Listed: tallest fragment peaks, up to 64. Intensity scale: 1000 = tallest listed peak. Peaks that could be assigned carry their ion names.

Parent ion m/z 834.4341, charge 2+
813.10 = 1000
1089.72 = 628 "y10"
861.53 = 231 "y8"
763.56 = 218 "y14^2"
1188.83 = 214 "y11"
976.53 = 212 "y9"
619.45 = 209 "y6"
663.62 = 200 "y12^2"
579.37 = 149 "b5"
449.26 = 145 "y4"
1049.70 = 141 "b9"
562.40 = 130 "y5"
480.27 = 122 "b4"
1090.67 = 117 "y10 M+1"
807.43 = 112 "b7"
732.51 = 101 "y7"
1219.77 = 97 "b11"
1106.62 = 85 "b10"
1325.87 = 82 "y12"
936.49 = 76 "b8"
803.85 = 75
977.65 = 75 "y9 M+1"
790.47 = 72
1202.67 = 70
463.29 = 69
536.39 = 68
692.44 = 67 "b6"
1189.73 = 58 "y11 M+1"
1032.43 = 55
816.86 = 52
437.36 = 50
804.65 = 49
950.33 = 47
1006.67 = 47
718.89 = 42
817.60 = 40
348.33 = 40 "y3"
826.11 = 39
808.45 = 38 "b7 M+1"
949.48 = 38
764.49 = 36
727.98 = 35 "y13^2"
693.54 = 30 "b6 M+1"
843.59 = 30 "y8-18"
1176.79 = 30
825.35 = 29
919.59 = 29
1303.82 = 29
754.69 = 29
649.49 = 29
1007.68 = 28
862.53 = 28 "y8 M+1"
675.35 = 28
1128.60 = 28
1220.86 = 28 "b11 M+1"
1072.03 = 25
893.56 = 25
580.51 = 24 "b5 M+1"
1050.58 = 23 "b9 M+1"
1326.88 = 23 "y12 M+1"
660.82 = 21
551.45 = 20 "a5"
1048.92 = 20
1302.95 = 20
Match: [Carbamyl]-VAEHVLDEIGITSNK
Confidence: 0.85
Other contenders: anything else 0.15
PTMs: carbamylation on the N-terminus; Elemental formula: C71H118N20O26; Calculated mass: 1666.8526 Da; Precursor error: +0.6 ppm; Matched intensity: 63%; Backbone bonds with an ion: 12 of 14; Measured neutral mass: 1666.854 Da

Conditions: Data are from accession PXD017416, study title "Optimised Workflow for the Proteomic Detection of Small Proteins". Taxon: Bacillus subtilis subsp. subtilis str. 168. Recorded for this sample: strain: 168 trp+; material: cells; extract: Lys-C digest; method: LTQ Orbitrap Elite, CID. Peptide fragmentation: CID. Fragment masses are of low resolution, good to about 0.5 m/z.